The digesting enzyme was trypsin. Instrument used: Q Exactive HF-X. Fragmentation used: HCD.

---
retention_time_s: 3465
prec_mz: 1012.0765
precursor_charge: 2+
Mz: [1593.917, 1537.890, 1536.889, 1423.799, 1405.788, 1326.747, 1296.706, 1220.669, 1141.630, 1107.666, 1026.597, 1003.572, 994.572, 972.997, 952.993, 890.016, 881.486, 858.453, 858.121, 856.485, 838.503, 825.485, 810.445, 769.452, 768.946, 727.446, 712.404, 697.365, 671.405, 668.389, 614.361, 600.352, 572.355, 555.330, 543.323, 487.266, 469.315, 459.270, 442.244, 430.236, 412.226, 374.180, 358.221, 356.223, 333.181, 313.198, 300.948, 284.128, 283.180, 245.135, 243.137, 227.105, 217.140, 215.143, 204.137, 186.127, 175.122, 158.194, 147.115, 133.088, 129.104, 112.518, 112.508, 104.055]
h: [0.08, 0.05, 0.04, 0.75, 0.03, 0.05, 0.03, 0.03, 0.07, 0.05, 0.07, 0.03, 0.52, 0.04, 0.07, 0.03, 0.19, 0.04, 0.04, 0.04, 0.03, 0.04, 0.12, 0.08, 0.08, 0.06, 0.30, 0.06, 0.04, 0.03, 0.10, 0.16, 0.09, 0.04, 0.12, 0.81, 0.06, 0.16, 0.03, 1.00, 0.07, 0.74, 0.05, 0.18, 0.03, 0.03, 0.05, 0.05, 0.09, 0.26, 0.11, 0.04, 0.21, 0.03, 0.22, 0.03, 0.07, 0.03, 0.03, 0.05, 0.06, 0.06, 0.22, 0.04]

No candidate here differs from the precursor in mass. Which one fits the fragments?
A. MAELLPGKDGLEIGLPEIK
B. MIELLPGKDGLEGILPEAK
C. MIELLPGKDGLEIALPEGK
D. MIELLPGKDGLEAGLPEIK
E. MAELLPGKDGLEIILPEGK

Best fit: C
Ion matches (b and y): 1 for A, 17 for B, 23 for C, 17 for D and 6 for E.

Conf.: 0.99
Fragment assignments:
* 104.055 = imm. M
* 129.104 = y(1)-H2O
* 147.115 = y(1)
* 186.127 = y(2)-H2O
* 204.137 = y(2)
* 215.143 = internal IE-CO
* 217.140 = a(2)
* 227.105 = internal PE
* 243.137 = internal IE
* 245.135 = b(2)
* 283.180 = internal PGK
* 284.128 = internal PEG
* 333.181 = y(3)
* 356.223 = internal IEL
* 374.180 = b(3)
* 412.226 = y(4)-H2O
* 430.236 = y(4)
* 459.270 = a(4)
* 487.266 = b(4)
* 543.323 = y(5)
* 572.355 = a(5)
* 600.352 = b(5)
* 614.361 = y(6)
* 712.404 = y(14)++
* 727.446 = y(7)
* 768.946 = y(15)++
* 769.452 = y(15)++ 13C
* 825.485 = y(16)++
* 856.485 = y(8)
* 890.016 = y(17)++
* 1003.572 = precursor-NH3++
* 1026.597 = y(10)
* 1141.630 = y(11)
* 1296.706 = b(12)
* 1326.747 = y(13)
* 1405.788 = y(14)-H2O
* 1423.799 = y(14)
* 1536.889 = y(15)
* 1537.890 = y(15) 13C
* 1593.917 = b(15)